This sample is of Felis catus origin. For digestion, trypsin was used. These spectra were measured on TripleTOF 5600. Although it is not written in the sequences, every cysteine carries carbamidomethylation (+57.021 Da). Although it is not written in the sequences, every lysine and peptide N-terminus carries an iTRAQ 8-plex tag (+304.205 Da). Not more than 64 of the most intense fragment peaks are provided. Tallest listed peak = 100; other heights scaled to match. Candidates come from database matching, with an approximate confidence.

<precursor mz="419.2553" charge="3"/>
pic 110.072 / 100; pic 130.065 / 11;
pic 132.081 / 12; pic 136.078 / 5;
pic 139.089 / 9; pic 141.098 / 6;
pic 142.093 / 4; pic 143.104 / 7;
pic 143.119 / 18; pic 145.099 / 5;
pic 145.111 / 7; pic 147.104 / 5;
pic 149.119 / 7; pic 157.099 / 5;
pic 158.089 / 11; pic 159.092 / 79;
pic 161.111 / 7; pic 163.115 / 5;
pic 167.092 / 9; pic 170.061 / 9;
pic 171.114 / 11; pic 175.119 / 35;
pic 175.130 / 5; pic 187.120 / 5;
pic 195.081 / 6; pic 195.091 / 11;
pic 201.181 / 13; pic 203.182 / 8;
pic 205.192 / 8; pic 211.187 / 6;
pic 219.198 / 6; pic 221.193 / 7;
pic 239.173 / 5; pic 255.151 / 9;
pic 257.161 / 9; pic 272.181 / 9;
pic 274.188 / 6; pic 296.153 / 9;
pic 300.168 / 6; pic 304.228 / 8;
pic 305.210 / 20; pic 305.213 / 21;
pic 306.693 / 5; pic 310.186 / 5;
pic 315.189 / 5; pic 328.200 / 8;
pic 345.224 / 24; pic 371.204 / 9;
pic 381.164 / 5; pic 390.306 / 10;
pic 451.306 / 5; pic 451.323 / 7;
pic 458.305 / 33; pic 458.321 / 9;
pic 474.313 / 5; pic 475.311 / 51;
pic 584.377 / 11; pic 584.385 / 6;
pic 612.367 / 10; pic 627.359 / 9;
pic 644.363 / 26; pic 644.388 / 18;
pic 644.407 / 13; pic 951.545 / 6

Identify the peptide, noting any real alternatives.
LGHWLAVR, high

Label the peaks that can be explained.
y1 at 175.119; y2 at 274.188; y3 at 345.224; y4 at 458.305; y5 at 644.388; b2 at 475.311; b3 at 612.367; b3^2 at 306.693; y2-NH3 at 257.161; y3-NH3 at 328.200; y5-NH3 at 627.359; a1 at 390.306; a3 at 584.385; int AV-CO at 143.119; int AV at 171.114; int WL at 300.168; int WLA at 371.204; int GHW at 381.164; imm(H) at 110.072; imm(W) at 159.092; whole tag at 305.213